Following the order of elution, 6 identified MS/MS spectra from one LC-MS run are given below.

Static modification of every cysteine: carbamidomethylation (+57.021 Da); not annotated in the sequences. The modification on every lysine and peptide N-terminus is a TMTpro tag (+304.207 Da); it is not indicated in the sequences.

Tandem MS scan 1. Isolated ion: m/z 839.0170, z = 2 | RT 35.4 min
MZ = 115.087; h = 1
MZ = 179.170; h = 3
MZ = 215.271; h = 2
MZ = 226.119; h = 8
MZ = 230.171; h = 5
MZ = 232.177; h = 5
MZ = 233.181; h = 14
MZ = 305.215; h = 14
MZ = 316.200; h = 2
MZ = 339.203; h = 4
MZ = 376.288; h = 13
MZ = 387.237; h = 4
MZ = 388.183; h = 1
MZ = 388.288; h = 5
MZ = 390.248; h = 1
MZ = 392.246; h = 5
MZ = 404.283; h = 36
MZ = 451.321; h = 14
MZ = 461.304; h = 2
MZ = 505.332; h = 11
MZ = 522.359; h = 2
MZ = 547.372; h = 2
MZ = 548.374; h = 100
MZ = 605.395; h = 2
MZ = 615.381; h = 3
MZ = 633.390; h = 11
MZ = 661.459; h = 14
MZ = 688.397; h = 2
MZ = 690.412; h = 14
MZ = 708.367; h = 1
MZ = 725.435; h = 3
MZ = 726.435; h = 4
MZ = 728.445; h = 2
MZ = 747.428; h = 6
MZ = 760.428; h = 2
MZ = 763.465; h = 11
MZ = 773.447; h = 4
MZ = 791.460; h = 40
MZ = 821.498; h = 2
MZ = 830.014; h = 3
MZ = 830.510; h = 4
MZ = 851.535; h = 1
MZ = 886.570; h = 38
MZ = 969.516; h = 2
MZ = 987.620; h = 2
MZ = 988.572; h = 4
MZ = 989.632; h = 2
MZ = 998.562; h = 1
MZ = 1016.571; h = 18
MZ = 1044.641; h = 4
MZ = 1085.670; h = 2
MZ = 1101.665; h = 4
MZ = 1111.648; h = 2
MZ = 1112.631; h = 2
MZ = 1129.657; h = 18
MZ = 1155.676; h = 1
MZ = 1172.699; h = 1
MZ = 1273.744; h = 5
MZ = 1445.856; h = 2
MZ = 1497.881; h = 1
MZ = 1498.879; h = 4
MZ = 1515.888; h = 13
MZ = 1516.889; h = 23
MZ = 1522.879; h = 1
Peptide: VTQGTPQLPK
Certainty: high, 99%
Modifications: only the fixed ones; Precursor mass error: +4.6 ppm; Matched intensity: 76%; Source protein: Synaptopodin (SYNPO, Q8N3V7); Residues: 72-81; Protein's organism: Homo sapiens
Peak labels:
- 226.119: internal-PQ
- 305.215: tag ion
- 339.203: internal-PQL
- 376.288: a1
- 388.183: internal-TQGT
- 404.283: b1
- 451.321: y1
- 505.332: b2
- 548.374: y2
- 605.395: a3
- 615.381: b3-H2O
- 633.390: b3
- 661.459: y3
- 690.412: b4
- 763.465: a5
- 773.447: b5-H2O
- 791.460: b5
- 830.014: parent-H2O++
- 830.510: parent-NH3++
- 886.570: y5
- 987.620: y6
- 988.572: a7
- 998.562: b7-H2O
- 1016.571: b7
- 1044.641: y7
- 1101.665: a8
- 1111.648: b8-H2O
- 1112.631: b8-NH3
- 1129.657: b8
- 1155.676: y8-NH3
- 1172.699: y8
- 1273.744: y9

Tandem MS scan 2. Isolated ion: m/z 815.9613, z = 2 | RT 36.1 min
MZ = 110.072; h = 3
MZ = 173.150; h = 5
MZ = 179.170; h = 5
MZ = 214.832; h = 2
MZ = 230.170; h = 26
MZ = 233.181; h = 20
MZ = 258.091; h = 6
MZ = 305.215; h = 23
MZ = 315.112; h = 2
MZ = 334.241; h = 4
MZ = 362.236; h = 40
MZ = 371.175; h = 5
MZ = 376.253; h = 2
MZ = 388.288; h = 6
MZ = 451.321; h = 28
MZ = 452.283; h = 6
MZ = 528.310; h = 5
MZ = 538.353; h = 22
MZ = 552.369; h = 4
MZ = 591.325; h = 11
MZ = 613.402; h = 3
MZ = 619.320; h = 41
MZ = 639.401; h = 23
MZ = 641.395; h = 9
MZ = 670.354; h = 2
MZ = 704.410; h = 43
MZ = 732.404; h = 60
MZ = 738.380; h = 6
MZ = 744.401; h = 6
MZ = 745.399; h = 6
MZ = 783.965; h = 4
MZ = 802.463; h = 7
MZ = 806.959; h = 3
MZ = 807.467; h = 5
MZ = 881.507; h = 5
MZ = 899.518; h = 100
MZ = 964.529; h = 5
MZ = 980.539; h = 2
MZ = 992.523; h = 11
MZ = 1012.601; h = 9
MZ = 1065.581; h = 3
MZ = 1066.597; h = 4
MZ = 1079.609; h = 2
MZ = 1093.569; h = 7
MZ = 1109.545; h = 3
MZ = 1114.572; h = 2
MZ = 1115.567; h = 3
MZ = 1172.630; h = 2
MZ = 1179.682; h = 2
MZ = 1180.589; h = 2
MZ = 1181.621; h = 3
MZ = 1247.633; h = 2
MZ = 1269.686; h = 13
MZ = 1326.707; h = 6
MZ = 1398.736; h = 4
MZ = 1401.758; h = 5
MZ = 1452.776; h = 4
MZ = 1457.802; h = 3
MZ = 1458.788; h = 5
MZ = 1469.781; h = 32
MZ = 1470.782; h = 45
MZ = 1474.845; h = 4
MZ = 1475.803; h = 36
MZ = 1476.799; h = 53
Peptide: GPCLPYTSK
Certainty: high, 99%
Modifications: only the fixed ones; Precursor mass error: +2.1 ppm; Matched intensity: 58%; Source protein: Dymeclin (DYM, Q7RTS9); Residues: 205-213; Protein's organism: Homo sapiens
Peak labels:
- 258.091: internal-PC
- 305.215: tag ion
- 334.241: a1
- 362.236: b1
- 371.175: internal-PCL
- 451.321: y1
- 538.353: y2
- 591.325: a3
- 619.320: b3
- 639.401: y3
- 704.410: a4
- 732.404: b4
- 802.463: y4
- 806.959: parent-H2O++
- 807.467: parent-H2O++ iso1
- 881.507: y5-H2O
- 899.518: y5
- 964.529: a6
- 992.523: b6
- 1012.601: y6
- 1093.569: b7
- 1172.630: y7
- 1269.686: y8

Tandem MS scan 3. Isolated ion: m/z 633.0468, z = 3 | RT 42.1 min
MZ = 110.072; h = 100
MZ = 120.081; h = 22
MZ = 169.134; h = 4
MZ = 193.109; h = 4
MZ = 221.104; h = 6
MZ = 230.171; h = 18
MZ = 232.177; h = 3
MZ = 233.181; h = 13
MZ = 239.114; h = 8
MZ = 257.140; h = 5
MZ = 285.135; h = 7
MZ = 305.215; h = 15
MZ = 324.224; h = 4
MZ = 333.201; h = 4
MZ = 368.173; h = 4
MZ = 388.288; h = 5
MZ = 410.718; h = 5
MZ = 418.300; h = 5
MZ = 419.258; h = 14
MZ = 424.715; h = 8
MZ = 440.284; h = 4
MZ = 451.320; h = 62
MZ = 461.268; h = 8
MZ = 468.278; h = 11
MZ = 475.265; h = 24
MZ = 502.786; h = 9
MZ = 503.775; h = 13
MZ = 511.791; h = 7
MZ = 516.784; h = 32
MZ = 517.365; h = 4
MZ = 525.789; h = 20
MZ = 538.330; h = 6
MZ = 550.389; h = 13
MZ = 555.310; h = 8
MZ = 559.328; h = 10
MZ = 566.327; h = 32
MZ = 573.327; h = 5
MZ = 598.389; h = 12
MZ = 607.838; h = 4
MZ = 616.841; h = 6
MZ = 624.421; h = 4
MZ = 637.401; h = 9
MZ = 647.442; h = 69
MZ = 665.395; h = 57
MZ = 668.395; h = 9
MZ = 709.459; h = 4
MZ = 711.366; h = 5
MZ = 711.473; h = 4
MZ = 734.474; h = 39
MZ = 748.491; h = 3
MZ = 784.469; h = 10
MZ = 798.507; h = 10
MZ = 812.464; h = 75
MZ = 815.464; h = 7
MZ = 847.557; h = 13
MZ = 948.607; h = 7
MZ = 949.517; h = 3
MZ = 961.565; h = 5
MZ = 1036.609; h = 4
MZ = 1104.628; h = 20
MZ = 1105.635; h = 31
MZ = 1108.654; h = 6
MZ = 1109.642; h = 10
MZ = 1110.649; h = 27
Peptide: NFVFHTLSPVK
Certainty: high, 99%
Modifications: only the fixed ones; Precursor mass error: +3.5 ppm; Matched intensity: 68%; Source protein: Claspin (CLSPN, Q9HAW4); Residues: 1282-1292; Protein's organism: Homo sapiens
Peak labels:
- 110.072: imm(H)
- 120.081: imm(F)
- 221.104: internal-HT-H2O
- 239.114: internal-HT
- 257.140: internal-FH-CO
- 285.135: internal-FH
- 305.215: tag ion
- 324.224: y3++
- 419.258: b1
- 451.320: y1
- 475.265: b5++
- 516.784: b6-H2O++
- 525.789: b6++
- 538.330: a2
- 550.389: y2
- 566.327: b2
- 573.327: b7-H2O++
- 616.841: b8-H2O++
- 637.401: a3
- 647.442: y3
- 665.395: b3
- 734.474: y4
- 784.469: a4
- 812.464: b4
- 847.557: y5
- 948.607: y6
- 949.517: b5

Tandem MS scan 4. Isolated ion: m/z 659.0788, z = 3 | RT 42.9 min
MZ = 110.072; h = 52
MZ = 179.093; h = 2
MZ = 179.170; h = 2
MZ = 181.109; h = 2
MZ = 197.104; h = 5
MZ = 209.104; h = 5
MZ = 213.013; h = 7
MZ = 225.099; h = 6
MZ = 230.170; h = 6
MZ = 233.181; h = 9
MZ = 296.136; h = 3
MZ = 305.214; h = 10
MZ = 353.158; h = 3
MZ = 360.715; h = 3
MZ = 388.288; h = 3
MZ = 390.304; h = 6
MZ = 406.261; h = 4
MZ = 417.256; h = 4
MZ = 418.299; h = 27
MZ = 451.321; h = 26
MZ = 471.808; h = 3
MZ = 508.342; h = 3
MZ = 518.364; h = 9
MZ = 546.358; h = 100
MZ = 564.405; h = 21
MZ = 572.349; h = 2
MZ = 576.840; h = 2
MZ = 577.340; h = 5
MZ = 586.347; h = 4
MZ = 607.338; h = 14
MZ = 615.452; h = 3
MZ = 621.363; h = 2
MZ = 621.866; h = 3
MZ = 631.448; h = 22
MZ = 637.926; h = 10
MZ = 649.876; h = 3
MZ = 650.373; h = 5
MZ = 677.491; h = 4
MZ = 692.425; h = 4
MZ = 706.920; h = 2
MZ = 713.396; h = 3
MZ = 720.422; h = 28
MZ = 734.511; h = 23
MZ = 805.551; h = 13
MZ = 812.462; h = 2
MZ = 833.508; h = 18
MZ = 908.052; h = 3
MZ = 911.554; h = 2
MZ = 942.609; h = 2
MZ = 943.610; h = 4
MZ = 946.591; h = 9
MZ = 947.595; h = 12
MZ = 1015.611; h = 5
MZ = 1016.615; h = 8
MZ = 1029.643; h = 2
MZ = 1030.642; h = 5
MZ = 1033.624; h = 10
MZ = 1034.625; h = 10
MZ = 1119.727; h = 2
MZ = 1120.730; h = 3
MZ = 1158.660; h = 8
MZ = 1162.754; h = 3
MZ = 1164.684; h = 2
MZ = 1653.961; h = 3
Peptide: TSNLLLSHAGILK
Certainty: high, 99%
Modifications: only the fixed ones; Precursor mass error: +1.2 ppm; Matched intensity: 50%
Peak labels:
- 110.072: imm(H)
- 181.109: internal-HA-CO
- 197.104: internal-SH-CO
- 209.104: internal-HA
- 225.099: internal-SH
- 296.136: internal-SHA
- 305.214: tag ion
- 353.158: internal-SHAG
- 406.261: b1
- 451.321: y1
- 471.808: y6++
- 564.405: y2
- 576.840: b8-H2O++
- 607.338: b3
- 621.363: b9++
- 621.866: b9++ iso1
- 649.876: b10++
- 677.491: y3
- 692.425: a4
- 720.422: b4
- 734.511: y4
- 805.551: y5
- 833.508: b5
- 942.609: y6
- 946.591: b6
- 1015.611: b7-H2O
- 1029.643: y7
- 1033.624: b7
- 1034.625: b7 iso1

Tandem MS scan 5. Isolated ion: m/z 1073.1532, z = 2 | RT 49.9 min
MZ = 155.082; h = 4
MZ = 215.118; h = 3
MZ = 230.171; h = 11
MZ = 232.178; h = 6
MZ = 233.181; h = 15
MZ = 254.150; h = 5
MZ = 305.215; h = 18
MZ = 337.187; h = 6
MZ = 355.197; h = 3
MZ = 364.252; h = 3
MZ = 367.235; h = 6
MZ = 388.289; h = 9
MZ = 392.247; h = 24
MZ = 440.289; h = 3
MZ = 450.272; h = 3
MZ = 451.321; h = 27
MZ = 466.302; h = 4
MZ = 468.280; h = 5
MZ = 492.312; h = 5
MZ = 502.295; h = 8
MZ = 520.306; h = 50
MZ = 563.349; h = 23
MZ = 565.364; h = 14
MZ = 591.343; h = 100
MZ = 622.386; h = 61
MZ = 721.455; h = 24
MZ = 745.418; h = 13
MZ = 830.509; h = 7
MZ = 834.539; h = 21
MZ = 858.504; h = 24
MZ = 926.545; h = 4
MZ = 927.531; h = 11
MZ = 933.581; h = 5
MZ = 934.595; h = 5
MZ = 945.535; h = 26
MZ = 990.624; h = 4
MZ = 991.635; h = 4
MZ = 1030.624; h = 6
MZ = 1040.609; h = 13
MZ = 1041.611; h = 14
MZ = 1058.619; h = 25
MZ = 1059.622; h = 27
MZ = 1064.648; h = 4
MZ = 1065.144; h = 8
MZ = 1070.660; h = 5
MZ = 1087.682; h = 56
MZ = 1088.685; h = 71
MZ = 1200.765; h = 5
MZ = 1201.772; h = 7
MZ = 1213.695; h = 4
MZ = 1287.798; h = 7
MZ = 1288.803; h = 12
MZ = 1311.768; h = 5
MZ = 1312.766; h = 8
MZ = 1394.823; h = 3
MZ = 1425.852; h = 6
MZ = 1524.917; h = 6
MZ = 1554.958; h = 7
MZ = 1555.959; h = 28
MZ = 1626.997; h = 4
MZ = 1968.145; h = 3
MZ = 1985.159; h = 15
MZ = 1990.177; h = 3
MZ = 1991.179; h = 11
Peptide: SQAPGISLPGVLVGNK
Certainty: high, 99%
Modifications: only the fixed ones; Precursor mass error: +4.9 ppm; Matched intensity: 80%; Source protein: Intraflagellar transport protein 27 homolog (IFT27, Q9BW83); Residues: 109-124; Protein's organism: Homo sapiens
Peak labels:
- 155.082: internal-PG
- 254.150: internal-PGV
- 305.215: tag ion
- 355.197: internal-PGIS
- 364.252: a1
- 367.235: internal-LPGV
- 392.247: b1
- 451.321: y1
- 466.302: internal-PGVLV
- 468.280: internal-PGISL
- 492.312: a2
- 502.295: b2-H2O
- 520.306: b2
- 563.349: a3
- 565.364: y2
- 591.343: b3
- 622.386: y3
- 721.455: y4
- 745.418: b5
- 830.509: a6
- 834.539: y5
- 858.504: b6
- 927.531: b7-H2O
- 945.535: b7
- 990.624: y7
- 991.635: y7 iso1
- 1030.624: a8
- 1040.609: b8-H2O
- 1041.611: b8-H2O iso1
- 1058.619: b8
- 1059.622: b8 iso1
- 1070.660: y8-NH3
- 1087.682: y8
- 1088.685: y8 iso1
- 1200.765: y9
- 1201.772: y9 iso1
- 1287.798: y10
- 1311.768: b11
- 1554.958: y13

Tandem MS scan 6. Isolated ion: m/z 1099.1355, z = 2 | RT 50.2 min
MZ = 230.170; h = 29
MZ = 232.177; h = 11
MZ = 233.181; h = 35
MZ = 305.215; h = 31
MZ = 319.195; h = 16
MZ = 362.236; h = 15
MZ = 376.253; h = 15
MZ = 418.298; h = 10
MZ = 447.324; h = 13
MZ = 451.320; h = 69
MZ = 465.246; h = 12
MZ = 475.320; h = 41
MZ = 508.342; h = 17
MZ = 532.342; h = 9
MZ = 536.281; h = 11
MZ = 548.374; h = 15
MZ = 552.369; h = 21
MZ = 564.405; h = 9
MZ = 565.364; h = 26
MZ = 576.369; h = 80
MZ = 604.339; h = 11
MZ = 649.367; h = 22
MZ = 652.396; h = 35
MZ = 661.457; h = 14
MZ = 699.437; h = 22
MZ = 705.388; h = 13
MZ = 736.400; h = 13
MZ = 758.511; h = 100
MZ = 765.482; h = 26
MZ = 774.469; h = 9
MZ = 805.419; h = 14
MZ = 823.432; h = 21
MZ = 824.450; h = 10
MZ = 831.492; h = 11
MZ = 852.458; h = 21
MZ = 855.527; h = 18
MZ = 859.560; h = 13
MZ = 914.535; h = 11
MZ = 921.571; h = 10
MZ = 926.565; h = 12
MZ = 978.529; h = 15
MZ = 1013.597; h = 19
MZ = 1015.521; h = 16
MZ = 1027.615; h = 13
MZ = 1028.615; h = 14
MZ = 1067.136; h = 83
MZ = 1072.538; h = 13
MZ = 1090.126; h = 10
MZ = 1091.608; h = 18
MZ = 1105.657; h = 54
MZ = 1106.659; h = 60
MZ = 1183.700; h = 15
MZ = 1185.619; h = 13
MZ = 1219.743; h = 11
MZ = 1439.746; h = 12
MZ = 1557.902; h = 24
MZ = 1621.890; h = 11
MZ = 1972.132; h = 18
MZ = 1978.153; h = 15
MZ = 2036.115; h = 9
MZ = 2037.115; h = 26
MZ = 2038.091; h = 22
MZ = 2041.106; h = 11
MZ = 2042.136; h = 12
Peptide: CALSSPSLAFTPPIK
Certainty: high, 99%
Modifications: only the fixed ones; Precursor mass error: +4.1 ppm; Matched intensity: 26%; Source protein: Nucleoporin NUP35 (NUP35, Q8NFH5); Residues: 255-269; Protein's organism: Homo sapiens
Peak labels:
- 305.215: tag ion
- 451.320: y1
- 465.246: b1
- 536.281: b2
- 564.405: y2
- 649.367: b3
- 661.457: y3
- 736.400: b4
- 758.511: y4
- 805.419: b5-H2O
- 823.432: b5
- 831.492: y13++
- 859.560: y5
- 1090.126: parent-H2O++
- 1439.746: b11
Probably co-isolated: GLTPTGM(ox)LPSGVLSGGK (2+), giving b2 475.320, y2 508.342, y3 565.364, b3 576.369, y4 652.396, y5 765.482, b5 774.469, y7 921.571, b7 978.529, b8 1091.608, y9 1105.657

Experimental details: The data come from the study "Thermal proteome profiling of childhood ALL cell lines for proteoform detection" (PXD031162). Biological source: Homo sapiens. Sample details: material: cells; health: childhood B cell precursor acute lymphoblastic leukemia; extract: soluble protein after heat treatment; fraction: 57. The digestion used trypsin. MS instrument: Q Exactive HF | fragmentation: HCD.